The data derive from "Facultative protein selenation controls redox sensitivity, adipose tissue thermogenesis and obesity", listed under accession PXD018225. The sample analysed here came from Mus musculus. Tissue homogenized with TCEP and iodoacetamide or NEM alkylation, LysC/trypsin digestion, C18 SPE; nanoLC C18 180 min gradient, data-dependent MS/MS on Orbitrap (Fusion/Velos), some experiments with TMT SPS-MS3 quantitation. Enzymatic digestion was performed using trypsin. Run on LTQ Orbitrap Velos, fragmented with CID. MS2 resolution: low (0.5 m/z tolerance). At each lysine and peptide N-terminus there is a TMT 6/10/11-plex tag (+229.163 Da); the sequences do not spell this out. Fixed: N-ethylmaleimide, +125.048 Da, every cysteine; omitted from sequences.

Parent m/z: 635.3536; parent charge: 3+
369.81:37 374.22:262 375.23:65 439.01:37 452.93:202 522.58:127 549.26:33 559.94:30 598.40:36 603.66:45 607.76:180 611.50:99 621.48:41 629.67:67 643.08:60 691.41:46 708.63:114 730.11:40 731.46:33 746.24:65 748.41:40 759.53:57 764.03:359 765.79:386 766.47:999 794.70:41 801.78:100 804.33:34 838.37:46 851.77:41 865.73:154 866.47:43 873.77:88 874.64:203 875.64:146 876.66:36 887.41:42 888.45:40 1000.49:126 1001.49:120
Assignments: 374.22 (y3+), 375.23 (y3+ M+1), 607.76 (b9++), 643.08 (b10++), 691.41 (y6+), 708.63 (b11++), 731.46 (b5-NH3+), 748.41 (b5+), 765.79 (b12++), 794.70 (y14++), 801.78 (b13++), 804.33 (y7+), 865.73 (b14++), 887.41 (b6-NH3+), 1000.49 (y9+)
Possible sequences:
#1 SFGNLRPVLAMDAQR, 99%
Formula: C80[13C]4H139N24[15N]O23S | Theoretical neutral mass: 1903.0301 Da | Matched intensity: 36% | Bonds covered: 10 of 14 | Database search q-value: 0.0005 | Measured neutral mass: 1903.039 Da